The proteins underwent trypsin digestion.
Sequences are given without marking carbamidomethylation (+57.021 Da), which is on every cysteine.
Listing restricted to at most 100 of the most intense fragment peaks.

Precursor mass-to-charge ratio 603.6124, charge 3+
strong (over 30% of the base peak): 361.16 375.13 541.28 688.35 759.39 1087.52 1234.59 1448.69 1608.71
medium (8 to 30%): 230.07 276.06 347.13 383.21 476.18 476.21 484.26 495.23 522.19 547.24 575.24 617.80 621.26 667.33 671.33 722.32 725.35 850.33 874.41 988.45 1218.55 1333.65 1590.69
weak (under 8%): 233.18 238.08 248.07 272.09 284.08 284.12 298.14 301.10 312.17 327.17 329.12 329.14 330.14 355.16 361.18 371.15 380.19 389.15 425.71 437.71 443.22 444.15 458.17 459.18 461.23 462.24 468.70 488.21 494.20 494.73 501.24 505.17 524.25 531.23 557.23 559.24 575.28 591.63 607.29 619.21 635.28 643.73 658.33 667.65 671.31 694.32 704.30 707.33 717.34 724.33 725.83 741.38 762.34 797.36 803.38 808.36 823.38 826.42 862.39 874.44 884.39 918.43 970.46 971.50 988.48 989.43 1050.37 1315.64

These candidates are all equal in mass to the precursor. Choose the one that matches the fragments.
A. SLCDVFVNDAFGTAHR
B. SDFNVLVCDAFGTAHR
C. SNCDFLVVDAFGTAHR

Option A.

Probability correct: 0.99
Annotated peaks: 248.07 is int CD-CO, 276.06 is int CD, 312.17 is y2, 361.16 is b3, 375.13 is int CDV, 380.19 is y7^2, 383.21 is y3, 389.15 is int LCD, 437.71 is y8^2, 458.17 is b4-H2O, 476.18 is b4, 476.21 is int FVND, 484.26 is y4, 488.21 is int LCDV, 494.73 is y9^2, 524.25 is y5-NH3, 541.28 is y5, 557.23 is b5-H2O, 575.24 is b5, 617.80 is y11^2, 658.33 is y12-H2O^2, 667.33 is y12^2, 671.33 is y6-NH3, 688.35 is y6, 694.32 is a6, 704.30 is b6-H2O, 722.32 is b6, 741.38 is y7-H2O, 759.39 is y7, 803.38 is b7-H2O, 874.41 is y8, 970.46 is y9-H2O, 988.45 is y9, 1087.52 is y10, 1234.59 is y11, 1315.64 is y12-H2O, 1333.65 is y12, 1448.69 is y13, 1590.69 is y14-H2O, 1608.71 is y14